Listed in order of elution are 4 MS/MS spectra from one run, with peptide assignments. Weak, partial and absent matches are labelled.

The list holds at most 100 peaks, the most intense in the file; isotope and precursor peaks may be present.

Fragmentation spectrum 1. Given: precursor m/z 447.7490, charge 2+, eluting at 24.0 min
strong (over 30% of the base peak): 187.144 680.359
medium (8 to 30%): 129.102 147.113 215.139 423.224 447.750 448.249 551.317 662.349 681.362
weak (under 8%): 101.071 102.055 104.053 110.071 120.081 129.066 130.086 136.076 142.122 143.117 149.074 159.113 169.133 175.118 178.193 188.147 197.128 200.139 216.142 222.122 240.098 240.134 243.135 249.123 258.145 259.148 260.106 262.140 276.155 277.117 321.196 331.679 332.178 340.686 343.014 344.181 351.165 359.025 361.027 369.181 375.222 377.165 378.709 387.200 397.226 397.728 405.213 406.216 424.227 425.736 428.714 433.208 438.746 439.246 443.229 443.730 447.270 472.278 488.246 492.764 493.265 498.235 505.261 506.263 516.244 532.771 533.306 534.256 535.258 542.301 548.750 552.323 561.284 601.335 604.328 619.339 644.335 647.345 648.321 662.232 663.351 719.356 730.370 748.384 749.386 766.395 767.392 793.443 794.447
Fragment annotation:
m/z 147.113: y(1) +K
m/z 276.155: y(2) +E
m/z 423.224: y(3) +F
m/z 551.317: y(4) +K
m/z 680.359: y(5) +E
m/z 340.686: y(5) 2+
m/z 793.443: y(6) +I
m/z 397.226: y(6) 2+
m/z 215.139: b(2) +TI
m/z 344.181: b(3) +E
m/z 472.278: b(4) +K
m/z 619.339: b(5) +F
m/z 748.384: b(6) +E
m/z 129.102: y(1)-H2O
m/z 130.086: y(1)-NH3
m/z 258.145: y(2)-H2O
m/z 405.213: y(3)-H2O
m/z 533.306: y(4)-H2O
m/z 662.349: y(5)-H2O
m/z 331.679: y(5)-H2O 2+
m/z 197.128: b(2)-H2O
m/z 601.335: b(5)-H2O
m/z 730.370: b(6)-H2O
m/z 187.144: a(2)
m/z 438.746: prec-H2O 2+
m/z 447.750: prec 2+
m/z 243.135: int. IE
m/z 249.123: int. FE-CO
m/z 277.117: int. FE
m/z 534.256: int. EKFE
m/z 102.055: imm E
m/z 120.081: imm F
m/z 188.147: a(2) isotope
m/z 216.142: b(2) isotope
m/z 259.148: y(2)-H2O isotope
m/z 332.178: y(5)-H2O 2+ isotope
m/z 397.728: y(6) 2+ isotope
m/z 406.216: y(3)-H2O isotope
m/z 424.227: y(3) isotope
m/z 439.246: prec-H2O 2+ isotope
m/z 448.249: prec 2+ isotope
m/z 535.258: int. EKFE isotope
m/z 552.323: y(4) isotope
m/z 663.351: y(5)-H2O isotope
m/z 681.362: y(5) isotope
m/z 749.386: b(6) isotope
m/z 794.447: y(6) isotope
Assignment: TIEKFEK (secure, 99%)
Chemical formula: C41H67N9O13 | Theoretical neutral mass: 893.4858 Da | Precursor mass error: -2.7 ppm | Matched intensity: 80% | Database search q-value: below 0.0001 | Observed mass: 893.483 Da | Residues whose order the peaks leave open: none

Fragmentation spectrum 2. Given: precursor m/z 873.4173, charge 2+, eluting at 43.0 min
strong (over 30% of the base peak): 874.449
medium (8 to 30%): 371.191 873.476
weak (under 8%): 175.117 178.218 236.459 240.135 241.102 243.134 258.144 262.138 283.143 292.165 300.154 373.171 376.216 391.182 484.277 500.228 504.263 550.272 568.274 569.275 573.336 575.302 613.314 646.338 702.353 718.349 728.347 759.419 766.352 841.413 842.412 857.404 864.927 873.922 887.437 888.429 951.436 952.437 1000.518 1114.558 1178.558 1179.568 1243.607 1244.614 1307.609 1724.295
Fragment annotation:
m/z 376.216: y(3) +TQK
m/z 766.352: y(6) +GWM[Oxidation]
m/z 951.436: y(8) +GQ
m/z 1178.558: y(10) +NL
m/z 1307.609: y(11) +E
m/z 718.349: y(12) 2+ +K
m/z 568.274: b(4)
m/z 258.144: y(2)-NH3
m/z 702.353: y(6)-CH4SO
m/z 887.437: y(8)-CH4SO
m/z 1000.518: y(9)-CH4SO
m/z 1114.558: y(10)-CH4SO
m/z 1243.607: y(11)-CH4SO
m/z 550.272: b(4)-H2O
m/z 283.143: a(2)
m/z 841.413: prec-CH4SO 2+
m/z 569.275: b(4) isotope
m/z 952.437: y(8) isotope
m/z 1179.568: y(10) isotope
m/z 1244.614: y(11)-CH4SO isotope
Assignment: FYKENLGQGWM[Oxidation]TQK (probable, 90%)
Chemical formula: C79H116N20O23S | Theoretical neutral mass: 1744.8243 Da | Precursor mass error: -2.4 ppm | Matched intensity: 20% | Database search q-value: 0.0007 | Observed mass: 1744.820 Da | Residues whose order the peaks leave open: F1-Y2, N5-L6, G7-Q8, G9-M11, T12-K14

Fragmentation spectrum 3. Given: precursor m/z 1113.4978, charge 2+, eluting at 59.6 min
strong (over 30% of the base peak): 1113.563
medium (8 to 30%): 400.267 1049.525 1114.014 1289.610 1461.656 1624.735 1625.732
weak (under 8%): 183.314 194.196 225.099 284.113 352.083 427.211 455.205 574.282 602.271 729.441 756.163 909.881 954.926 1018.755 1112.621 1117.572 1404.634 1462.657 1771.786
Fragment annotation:
m/z 1624.735: y(14)
m/z 602.271: b(5)
m/z 1625.732: y(14) isotope
Assignment: NMIENSM[Oxidation]FEEEPDVVDLAK (uncertain, 45%)
Observed mass: 2224.981 Da

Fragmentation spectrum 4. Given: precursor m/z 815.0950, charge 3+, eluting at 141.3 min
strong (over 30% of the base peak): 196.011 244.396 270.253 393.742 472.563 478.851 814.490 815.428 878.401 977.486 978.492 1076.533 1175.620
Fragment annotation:
m/z 878.401: y(7)
m/z 977.486: y(8) +V
m/z 1076.533: y(9) +V
m/z 1175.620: y(10) +V
m/z 978.492: y(8) isotope
Assignment: GLLC[Carbamidomethyl]GLGAGVAEAVVVVC[Carbamidomethyl]PMETIK (uncertain, 60%)
Observed mass: 2442.263 Da

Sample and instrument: Sample from Homo sapiens. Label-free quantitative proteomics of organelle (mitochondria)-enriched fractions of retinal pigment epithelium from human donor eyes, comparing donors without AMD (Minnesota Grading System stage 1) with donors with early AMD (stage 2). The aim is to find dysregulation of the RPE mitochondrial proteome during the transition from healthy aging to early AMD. Enzyme used for proteolysis: trypsin. These spectra were measured on Orbitrap Fusion Lumos.